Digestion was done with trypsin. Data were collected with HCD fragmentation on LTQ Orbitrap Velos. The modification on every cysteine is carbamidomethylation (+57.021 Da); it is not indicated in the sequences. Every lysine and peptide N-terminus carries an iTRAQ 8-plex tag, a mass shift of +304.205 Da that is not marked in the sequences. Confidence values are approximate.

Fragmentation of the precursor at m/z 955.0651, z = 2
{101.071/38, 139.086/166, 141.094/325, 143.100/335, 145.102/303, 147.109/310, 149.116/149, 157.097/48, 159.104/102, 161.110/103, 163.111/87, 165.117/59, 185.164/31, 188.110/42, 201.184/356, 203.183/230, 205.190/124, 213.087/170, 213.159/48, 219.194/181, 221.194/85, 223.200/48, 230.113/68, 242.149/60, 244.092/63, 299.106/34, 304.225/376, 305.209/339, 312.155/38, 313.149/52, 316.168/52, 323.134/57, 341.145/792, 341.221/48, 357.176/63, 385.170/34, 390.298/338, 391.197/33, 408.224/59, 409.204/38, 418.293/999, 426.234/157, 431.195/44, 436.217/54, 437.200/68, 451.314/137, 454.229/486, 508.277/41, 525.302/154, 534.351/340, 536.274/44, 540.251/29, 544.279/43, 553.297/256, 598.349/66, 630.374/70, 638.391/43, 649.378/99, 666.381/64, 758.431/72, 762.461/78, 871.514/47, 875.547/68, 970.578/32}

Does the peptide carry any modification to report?
Yes - oxidation on M10.

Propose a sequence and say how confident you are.
IPDQLVILDM(+15.99)K
Probability: 99%
Runners-up: -

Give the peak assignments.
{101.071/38 imm. Q, 139.086/166 ?, 141.094/325 ?, 143.100/335 ?, 145.102/303 ?, 147.109/310 ?, 149.116/149 ?, 157.097/48 ?, 159.104/102 ?, 161.110/103 ?, 163.111/87 ?, 165.117/59 ?, 185.164/31 ?, 188.110/42 ?, 201.184/356 ?, 203.183/230 ?, 205.190/124 ?, 213.087/170 ?, 213.159/48 ?, 219.194/181 ?, 221.194/85 ?, 223.200/48 ?, 230.113/68 ?, 242.149/60 ?, 244.092/63 ?, 299.106/34 ?, 304.225/376 ?, 305.209/339 whole tag, 312.155/38 ?, 313.149/52 ?, 316.168/52 ?, 323.134/57 ?, 341.145/792 ?, 341.221/48 ?, 357.176/63 ?, 385.170/34 ?, 390.298/338 a1, 391.197/33 ?, 408.224/59 ?, 409.204/38 ?, 418.293/999 b1, 426.234/157 ?, 431.195/44 ?, 436.217/54 ?, 437.200/68 ?, 451.314/137 y1, 454.229/486 ?, 508.277/41 ?, 525.302/154 ?, 534.351/340 y2-CH4SO, 536.274/44 ?, 540.251/29 ?, 544.279/43 ?, 553.297/256 ?, 598.349/66 y2, 630.374/70 b3, 638.391/43 ?, 649.378/99 y3-CH4SO, 666.381/64 ?, 758.431/72 b4, 762.461/78 y4-CH4SO, 871.514/47 b5, 875.547/68 y5-CH4SO, 970.578/32 b6}